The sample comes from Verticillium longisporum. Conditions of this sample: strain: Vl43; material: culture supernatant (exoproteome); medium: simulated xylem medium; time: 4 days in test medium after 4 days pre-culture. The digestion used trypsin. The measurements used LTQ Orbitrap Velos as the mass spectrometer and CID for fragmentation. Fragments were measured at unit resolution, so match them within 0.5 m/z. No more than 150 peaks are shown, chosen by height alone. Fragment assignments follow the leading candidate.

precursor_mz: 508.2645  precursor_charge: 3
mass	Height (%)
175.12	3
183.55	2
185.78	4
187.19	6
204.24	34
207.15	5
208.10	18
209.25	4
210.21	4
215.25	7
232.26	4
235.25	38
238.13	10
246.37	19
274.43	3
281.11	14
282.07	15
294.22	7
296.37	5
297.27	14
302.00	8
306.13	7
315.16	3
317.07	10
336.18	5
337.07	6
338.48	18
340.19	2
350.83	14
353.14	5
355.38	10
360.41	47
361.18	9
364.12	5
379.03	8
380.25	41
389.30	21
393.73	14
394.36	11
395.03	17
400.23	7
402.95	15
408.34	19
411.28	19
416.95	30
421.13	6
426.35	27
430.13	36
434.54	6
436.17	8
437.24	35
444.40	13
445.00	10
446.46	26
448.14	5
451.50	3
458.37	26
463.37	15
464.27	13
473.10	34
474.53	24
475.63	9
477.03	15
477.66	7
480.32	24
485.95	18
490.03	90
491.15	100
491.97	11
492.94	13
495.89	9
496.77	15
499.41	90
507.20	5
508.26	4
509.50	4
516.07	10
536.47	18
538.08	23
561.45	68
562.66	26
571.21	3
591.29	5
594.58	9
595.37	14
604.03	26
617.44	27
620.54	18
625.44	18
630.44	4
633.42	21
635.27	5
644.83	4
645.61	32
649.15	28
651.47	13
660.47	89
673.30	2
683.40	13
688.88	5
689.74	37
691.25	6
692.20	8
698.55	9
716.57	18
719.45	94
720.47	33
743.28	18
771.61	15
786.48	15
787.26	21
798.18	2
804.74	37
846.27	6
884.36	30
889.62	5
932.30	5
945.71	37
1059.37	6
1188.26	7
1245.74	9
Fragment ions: y2 +GK = 204.24, y4 +IL = 430.13, y5 +M = 561.45, y7 +SA = 719.45, y7²⁺ = 360.41, y8²⁺ +I = 416.95, y11²⁺ +PEE = 594.58, b2 +SF = 235.25, b3 +T = 336.18, b6 +PEE = 691.25, b7²⁺ +I = 402.95, b8²⁺ +S = 446.46, b11²⁺ +AMI = 604.03, b12²⁺ +L = 660.47, y2-NH3 = 187.19, b6-H2O = 673.30, b7-H2O = 786.48, b8-H2O²⁺ = 437.24, b12-H2O²⁺ = 651.47, a2 = 207.15, y6²⁺ or y3 = 317.07, y7 iso1 = 720.47
Putative peptide: SFTPEEISAMILGK (near certain)
Modifications: none
Bond coverage: 9 of 13
Measured neutral mass: 1521.772 Da